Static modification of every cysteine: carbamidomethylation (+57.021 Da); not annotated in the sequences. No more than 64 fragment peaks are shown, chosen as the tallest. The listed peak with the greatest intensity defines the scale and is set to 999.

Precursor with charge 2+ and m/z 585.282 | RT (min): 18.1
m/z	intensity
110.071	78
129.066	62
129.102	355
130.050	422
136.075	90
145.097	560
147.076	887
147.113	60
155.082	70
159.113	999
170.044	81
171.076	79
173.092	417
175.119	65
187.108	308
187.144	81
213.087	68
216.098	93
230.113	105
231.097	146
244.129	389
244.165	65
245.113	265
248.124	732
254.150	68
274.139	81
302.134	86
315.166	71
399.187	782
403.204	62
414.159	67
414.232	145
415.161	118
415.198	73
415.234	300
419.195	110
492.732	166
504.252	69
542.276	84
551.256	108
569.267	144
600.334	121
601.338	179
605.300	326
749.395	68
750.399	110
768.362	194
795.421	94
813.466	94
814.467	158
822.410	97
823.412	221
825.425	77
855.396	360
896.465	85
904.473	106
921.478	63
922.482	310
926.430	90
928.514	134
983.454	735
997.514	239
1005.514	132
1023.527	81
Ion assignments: 175.119 y(1); 504.252 y(4); 605.300 y(5); 768.362 y(6); 855.396 y(7); 926.430 y(8); 983.454 y(9); 187.108 b(2); 244.129 b(3); 315.166 b(4); 419.195 y(7)-18^2; 159.113 a(2); 216.098 int. GAS; 136.075 Imm-Y
Proposed sequence: SVGASYTNQSR - 99%
Mods: none | Monoisotopic mass: 1168.5473 Da | Backbone bonds with an ion: 7 of 10 | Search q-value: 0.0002 | Protein: Class E vacuolar protein-sorting machinery protein HSE1 (A0A0F7SVH4) | Protein's organism: Phaffia rhodozyma | Precursor neutral mass: 1168.549 Da | Order not shown by the fragments: S1-V2, N8-S10

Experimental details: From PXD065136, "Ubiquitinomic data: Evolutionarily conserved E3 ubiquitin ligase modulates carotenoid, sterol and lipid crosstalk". The origin of the sample is Phaffia rhodozyma. Sample conditions: strain: CBS 6938; genotype: wild type; material: cells; time: 12 h culture; extract: K-ε-GG ubiquitin remnant peptide enrichment. Protein cleavage by trypsin. The instrument was Q Exactive HF-X, and the fragmentation method was HCD.